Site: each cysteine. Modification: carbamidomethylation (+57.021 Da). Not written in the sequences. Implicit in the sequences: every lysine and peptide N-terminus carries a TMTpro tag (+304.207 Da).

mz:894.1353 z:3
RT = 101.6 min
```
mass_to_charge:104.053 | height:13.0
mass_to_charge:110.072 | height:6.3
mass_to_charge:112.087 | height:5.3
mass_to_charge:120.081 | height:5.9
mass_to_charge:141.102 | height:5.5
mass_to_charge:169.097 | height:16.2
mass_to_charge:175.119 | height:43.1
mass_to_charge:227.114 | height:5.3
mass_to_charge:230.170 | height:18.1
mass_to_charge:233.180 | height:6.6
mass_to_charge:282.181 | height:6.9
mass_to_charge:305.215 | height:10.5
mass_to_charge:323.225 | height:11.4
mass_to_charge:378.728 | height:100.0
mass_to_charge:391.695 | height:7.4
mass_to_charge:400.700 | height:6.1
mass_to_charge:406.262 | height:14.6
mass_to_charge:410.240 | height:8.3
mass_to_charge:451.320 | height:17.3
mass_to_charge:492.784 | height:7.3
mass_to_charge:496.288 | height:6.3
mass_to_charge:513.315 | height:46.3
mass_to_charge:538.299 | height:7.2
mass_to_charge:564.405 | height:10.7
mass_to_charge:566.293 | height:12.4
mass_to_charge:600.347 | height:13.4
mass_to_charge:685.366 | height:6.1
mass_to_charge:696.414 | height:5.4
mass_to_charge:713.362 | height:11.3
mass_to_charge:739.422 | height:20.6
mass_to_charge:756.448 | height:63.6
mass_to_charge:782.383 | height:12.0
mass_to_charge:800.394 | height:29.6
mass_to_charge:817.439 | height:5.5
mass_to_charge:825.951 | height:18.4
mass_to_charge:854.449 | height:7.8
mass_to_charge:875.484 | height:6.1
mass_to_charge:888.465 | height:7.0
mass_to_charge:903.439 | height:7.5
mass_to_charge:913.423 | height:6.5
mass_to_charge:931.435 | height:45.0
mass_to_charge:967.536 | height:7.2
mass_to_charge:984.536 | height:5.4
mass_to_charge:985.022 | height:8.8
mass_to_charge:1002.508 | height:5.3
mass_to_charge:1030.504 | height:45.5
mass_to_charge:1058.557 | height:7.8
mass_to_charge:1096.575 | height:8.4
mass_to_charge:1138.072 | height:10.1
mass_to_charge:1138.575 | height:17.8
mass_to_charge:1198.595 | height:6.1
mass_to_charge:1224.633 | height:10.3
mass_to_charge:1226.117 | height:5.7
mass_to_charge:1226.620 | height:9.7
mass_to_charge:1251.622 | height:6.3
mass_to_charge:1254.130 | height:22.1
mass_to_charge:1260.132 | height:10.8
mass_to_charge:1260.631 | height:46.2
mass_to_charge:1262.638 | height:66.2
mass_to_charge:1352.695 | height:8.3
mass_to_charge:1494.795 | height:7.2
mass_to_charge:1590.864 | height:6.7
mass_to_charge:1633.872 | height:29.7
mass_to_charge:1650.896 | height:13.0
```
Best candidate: TCFSMVPALQQELDSRPQLR
ID confidence: confident, 99%
Modified residues: only the fixed ones
Chemical formula: C109[13C]7H191N31[15N]2O35S2
Calculated mass: 2679.3797 Da
Precursor error: +1.6 ppm
Protein match: Isochorismatase domain-containing protein 2 (ISOC2, Q96AB3)
Residues the ladder does not order: P7-A8, Q10-E12, L13-D14, S15-R16, P17-L19
Fragment assignments:
175.119 y1
513.315 y4
756.448 y6
378.728 y6(2+)
492.784 y8(2+)
685.366 y11(2+)
1650.896 y14
825.951 y14(2+)
875.484 y15(2+)
1138.072 y19(2+)
406.262 b1
566.293 b2
713.362 b3
800.394 b4
931.435 b5
1030.504 b6
1198.595 b8
496.288 y4-NH3
739.422 y6-NH3
854.449 y7-NH3
967.536 y8-NH3
1096.575 y9-NH3
1224.633 y10-NH3
1352.695 y11-NH3
1633.872 y14-NH3
817.439 y14-NH3(2+)
782.383 b4-H2O
913.423 b5-H2O
538.299 a2
903.439 a5
1002.508 a6
888.465 precursor-NH3(3+)
141.102 internal-PA-CO
169.097 internal-PA
282.181 internal-PAL
410.240 internal-PALQ
104.053 Imm-M
112.087 Imm-R-NH3
120.081 Imm-F
305.215 whole tag
1138.575 y19(2+) iso1

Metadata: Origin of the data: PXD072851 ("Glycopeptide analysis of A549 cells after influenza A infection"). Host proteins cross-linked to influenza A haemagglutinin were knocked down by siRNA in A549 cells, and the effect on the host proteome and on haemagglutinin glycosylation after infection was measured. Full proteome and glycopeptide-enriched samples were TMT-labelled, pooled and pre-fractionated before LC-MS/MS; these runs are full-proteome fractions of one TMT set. Conditions of this sample: organism: Homo sapiens; influenza A virus; strain: A549; material: cells; fraction: F13. Protease used: trypsin. The peptide ions were fragmented by HCD.